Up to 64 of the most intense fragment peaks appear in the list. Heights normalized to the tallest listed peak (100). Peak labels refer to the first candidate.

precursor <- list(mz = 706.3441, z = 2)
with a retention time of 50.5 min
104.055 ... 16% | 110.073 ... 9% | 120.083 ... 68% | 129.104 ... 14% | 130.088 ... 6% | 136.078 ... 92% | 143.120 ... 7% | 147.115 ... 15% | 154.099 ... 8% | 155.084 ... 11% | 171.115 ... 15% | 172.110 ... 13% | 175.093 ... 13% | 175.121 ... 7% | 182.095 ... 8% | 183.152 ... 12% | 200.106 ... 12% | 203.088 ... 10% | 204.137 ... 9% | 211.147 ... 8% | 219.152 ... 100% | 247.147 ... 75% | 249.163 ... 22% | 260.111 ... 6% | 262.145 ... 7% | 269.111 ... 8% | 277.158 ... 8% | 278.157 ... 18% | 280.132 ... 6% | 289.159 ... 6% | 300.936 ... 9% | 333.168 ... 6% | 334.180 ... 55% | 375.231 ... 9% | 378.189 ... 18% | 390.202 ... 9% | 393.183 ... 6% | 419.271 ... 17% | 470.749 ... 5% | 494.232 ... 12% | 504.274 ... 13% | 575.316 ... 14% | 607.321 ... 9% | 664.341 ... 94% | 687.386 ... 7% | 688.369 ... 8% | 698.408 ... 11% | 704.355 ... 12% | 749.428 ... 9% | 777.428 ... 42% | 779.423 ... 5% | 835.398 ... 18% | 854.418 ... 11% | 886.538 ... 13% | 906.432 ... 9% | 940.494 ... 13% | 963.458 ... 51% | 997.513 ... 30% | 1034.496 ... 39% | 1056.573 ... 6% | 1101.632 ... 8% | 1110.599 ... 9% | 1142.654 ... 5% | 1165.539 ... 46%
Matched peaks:
y_1: 147.115
y_2: 262.145
y_3: 375.231
y_4: 504.274
y_5: 575.316
y_6: 704.355
y_7: 835.398
y_8: 906.432
y_9: 963.458
y_10: 1034.496
y_11: 1165.539
b_2: 247.147
b_3: 378.189
y_1-H2O: 129.104
y_1-NH3: 130.088
a_2: 219.152
MA-CO internal: 175.093
AGA internal: 200.106
MA internal: 203.088
MAG internal: 260.111
Imm-M: 104.055
Imm-F: 120.083
ID: FVMAGAMEAEIDK
Confidence in the match: 99%
Runners-up: -
Formula: C61H98N14O20S2 | Calculated monoisotopic mass: 1410.6523 Da | Mass error: +15.1 ppm | Intensity explained: 46% | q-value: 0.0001 | Source protein: Transcriptional regulator MraZ (mraZ, A0ABM9UYZ5) | Residues: 71-83 | Organism: Leuconostoc gasicomitatum | Neutral mass: 1410.674 Da | Residues whose order the peaks leave open: F1-V2

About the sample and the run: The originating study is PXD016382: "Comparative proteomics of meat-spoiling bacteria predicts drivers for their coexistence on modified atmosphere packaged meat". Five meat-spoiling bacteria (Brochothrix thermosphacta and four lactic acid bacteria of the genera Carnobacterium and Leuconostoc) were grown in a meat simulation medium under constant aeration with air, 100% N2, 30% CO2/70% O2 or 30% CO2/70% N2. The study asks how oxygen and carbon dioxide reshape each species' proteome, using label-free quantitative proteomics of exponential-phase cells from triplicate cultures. Digestion protease: trypsin. The mass spectrometer used was Q Exactive HF-X, with HCD as the fragmentation method.